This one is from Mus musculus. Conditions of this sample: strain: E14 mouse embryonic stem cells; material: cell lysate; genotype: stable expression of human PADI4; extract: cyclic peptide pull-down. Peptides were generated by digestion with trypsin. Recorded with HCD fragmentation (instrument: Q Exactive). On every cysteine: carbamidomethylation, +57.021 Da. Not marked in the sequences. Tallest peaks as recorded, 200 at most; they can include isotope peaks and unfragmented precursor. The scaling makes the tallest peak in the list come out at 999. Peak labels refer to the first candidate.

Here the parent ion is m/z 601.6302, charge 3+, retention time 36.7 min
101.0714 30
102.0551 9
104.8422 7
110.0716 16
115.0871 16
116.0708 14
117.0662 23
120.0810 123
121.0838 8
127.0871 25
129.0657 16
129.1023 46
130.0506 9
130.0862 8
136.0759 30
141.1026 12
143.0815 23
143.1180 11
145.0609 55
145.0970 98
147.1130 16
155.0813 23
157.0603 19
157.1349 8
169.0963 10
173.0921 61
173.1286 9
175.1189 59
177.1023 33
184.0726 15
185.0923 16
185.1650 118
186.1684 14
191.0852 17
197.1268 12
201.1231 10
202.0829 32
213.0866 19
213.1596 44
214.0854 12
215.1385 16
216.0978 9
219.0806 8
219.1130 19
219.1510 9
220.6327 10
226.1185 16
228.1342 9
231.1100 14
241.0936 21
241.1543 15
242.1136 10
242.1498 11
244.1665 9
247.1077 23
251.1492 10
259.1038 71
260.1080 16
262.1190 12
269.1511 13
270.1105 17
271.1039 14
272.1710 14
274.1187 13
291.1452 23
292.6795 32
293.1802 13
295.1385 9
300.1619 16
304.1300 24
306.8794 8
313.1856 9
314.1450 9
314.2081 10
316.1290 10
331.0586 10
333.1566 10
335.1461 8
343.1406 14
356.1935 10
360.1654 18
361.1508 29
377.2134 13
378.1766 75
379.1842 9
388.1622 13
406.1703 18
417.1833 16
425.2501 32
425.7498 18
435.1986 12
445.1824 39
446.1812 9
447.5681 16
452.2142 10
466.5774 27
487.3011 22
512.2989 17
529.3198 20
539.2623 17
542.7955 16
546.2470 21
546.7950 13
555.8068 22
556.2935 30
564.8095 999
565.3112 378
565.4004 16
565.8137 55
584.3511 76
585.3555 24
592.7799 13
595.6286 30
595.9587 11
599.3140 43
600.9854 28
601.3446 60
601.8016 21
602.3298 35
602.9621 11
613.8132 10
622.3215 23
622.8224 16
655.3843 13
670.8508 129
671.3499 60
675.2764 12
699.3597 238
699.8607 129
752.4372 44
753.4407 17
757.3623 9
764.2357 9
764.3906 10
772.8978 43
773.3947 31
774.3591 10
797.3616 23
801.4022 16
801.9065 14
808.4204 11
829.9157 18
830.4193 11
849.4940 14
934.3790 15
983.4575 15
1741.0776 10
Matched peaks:
564.8095: y11++
565.3112: y11++ isotope
699.3597: y14++
699.8607: y14++ isotope
670.8508: y13++
120.0810: imm F
378.1766: a5
259.1038: b4
671.3499: y13++ isotope
175.1189: y1
565.8137: y11++ 2nd isotope
145.0609: b2
772.8978: y15++
445.1824: b6-H2O
202.0829: b3
773.3947: y15++ isotope
595.6286: precursor-H2O+++
556.2935: y11-NH3++
127.0871: GP-CO internal
622.3215: y12++
117.0662: a2
155.0813: GP internal
555.8068: y11-H2O++
241.0936: b4-H2O
529.3198: y4
213.0866: PD internal
829.9157: y17++
406.1703: b5
270.1105: GPD internal
512.2989: y4-NH3
260.1080: b4 isotope
185.0923: PD-CO internal
801.4022: y16++
622.8224: y12++ isotope
184.0726: b3-H2O
801.9065: y16++ isotope
231.1100: a4
388.1622: b5-H2O
197.1268: VP internal
262.1190: GGF internal
675.2764: b8
595.9587: precursor-H2O+++ isotope
830.4193: y17++ isotope
242.1136: PGS internal
201.1231: TV internal
613.8132: y12-NH3++
446.1812: b6-H2O isotope
173.1286: TV-CO internal
121.0838: imm F isotope
Best candidate: SGGGFGPDPGSGTTVPTRR (0.99)
PTMs: none
Calculated mass: 1801.8707 Da
Mass error: -1.1 ppm
Bonds covered: 9 of 18
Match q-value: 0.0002
Protein match: Sentrin-specific protease 3 (Senp3, Q9EP97)
Residues: 42-60
Measured neutral mass: 1801.869 Da
Stretches of unproven order: S1-G2, P9-V15, P16-R18